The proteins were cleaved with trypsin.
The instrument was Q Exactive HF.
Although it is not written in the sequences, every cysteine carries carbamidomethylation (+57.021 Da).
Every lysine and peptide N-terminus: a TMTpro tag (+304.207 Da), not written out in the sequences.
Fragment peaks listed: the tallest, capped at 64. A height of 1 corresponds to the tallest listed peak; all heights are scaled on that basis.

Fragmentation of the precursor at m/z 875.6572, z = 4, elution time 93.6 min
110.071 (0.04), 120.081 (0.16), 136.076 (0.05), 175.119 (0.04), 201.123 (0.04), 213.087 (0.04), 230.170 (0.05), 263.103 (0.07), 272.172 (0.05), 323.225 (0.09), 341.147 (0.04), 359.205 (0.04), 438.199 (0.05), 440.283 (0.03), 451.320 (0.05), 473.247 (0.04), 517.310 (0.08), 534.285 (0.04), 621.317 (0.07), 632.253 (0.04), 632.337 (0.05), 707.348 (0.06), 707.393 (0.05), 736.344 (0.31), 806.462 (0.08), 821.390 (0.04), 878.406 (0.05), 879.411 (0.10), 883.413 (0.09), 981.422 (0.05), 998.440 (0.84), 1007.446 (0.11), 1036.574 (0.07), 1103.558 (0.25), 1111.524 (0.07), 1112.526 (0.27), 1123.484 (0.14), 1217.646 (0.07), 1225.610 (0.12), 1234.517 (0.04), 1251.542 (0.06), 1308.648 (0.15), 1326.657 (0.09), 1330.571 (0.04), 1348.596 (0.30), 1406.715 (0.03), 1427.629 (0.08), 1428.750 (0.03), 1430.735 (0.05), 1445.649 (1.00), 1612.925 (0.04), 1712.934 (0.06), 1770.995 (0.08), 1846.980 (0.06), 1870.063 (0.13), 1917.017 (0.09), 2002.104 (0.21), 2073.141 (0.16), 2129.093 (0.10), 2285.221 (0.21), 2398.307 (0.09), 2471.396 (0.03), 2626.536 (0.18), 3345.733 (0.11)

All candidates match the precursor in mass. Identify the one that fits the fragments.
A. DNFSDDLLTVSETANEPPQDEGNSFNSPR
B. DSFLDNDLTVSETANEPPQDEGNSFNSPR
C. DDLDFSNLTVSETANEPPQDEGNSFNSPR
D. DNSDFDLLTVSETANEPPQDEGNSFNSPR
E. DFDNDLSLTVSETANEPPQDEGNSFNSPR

Best fit: D
The number of matched b and y ions is 12 for A, 9 for B, 9 for C, 14 for D and 9 for E.

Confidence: 0.99
Peak identities: 998.440 is b6, 736.344 is b4, 120.081 is immonium F, 1007.446 is y9, 883.413 is b5, 1427.629 is y13-NH3, 1111.524 is b7, 621.317 is b3, 707.348 is y6, 438.199 is NEPP internal, 272.172 is y2, 878.406 is y8, 981.422 is b6-NH3, 473.247 is y4, 1330.571 is y12-NH3, 359.205 is y3, 534.285 is b2, 175.119 is y1, 341.147 is NEP internal, 821.390 is y7, 1406.715 is b10-H2O